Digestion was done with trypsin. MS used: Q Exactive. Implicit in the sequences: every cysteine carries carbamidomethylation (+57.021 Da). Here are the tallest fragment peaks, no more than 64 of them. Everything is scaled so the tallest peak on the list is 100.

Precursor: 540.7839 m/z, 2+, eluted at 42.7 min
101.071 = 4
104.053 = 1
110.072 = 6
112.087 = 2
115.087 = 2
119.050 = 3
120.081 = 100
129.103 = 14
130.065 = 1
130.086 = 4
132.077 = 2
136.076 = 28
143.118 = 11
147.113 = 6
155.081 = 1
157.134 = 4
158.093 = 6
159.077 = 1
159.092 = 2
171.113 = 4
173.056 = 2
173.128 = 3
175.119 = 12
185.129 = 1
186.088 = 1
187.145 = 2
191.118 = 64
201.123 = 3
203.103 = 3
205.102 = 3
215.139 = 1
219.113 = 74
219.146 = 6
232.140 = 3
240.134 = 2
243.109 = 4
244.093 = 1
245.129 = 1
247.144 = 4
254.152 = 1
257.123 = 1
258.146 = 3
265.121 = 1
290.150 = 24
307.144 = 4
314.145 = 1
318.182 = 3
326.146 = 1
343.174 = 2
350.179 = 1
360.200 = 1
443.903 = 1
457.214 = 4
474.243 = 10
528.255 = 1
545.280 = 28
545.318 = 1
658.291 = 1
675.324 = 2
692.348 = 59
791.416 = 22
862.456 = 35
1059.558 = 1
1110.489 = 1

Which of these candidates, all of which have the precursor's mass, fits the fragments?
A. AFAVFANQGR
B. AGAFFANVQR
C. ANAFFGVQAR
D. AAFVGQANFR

A

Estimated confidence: very high
Fragment annotation:
y1: 175.119
y2: 232.140
y3: 360.200
y4: 474.243
y5: 545.280
y6: 692.348
y7: 791.416
y8: 862.456
b2: 219.113
b3: 290.150
y1-NH3: 158.093
y3-NH3: 343.174
y4-NH3: 457.214
y5-NH3: 528.255
y6-NH3: 675.324
a2: 191.118
int AV-CO: 143.118
int AV: 171.113
int AN: 186.088
int NQ: 243.109
int VF: 247.144
int ANQ: 314.145
int FAV: 318.182
imm(Q): 101.071
imm(R-NH3): 112.087
imm(F): 120.081